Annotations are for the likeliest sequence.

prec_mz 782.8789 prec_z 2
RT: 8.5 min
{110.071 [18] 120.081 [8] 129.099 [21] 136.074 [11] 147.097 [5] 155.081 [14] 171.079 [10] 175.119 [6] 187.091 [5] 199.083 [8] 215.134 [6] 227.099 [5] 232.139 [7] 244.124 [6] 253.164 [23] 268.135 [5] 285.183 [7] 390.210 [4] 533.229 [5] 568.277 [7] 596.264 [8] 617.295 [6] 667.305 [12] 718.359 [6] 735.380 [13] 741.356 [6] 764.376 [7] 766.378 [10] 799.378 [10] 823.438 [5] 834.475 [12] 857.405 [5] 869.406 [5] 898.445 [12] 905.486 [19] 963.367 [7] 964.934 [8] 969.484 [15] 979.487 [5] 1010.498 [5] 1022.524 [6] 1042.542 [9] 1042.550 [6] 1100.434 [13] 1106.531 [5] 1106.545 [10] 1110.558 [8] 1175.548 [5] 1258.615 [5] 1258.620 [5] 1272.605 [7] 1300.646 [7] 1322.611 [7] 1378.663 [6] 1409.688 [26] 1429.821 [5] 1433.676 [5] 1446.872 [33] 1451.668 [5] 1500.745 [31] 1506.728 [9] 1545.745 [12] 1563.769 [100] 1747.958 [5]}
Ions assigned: y1 +R 175.119, y2 +G 232.139, y4 +AS 390.210, y7 +YM[Oxidation]V 799.378, y8 +V 898.445, y9 +A 969.484, y10 +H 1106.545, y12 +SE 1322.611, y13 +E 1451.668, b5 596.264, b6 +A 667.305, b7 +V 766.378, b10 +YM[Oxidation]V 1175.548, y7-64 735.380, y9-64 905.486, y10-64 1042.542, y12-64 1258.620, y13-18 1433.676, a5 568.277, imm(H) 110.071, imm(Y) 136.074
Top hit: LESEHAVYM[Oxidation]VASGR
Assignment confidence: high, 90%
Modifications: oxidation on M9; Formula: C66H105N19O23S; Theoretical neutral mass: 1563.7351 Da; Error: +5.2 ppm; Bond coverage: 9 of 13; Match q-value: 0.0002; Order taken from the database: S3-E4, Y8-V10, A11-S12

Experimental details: Protein digestion was performed with trypsin.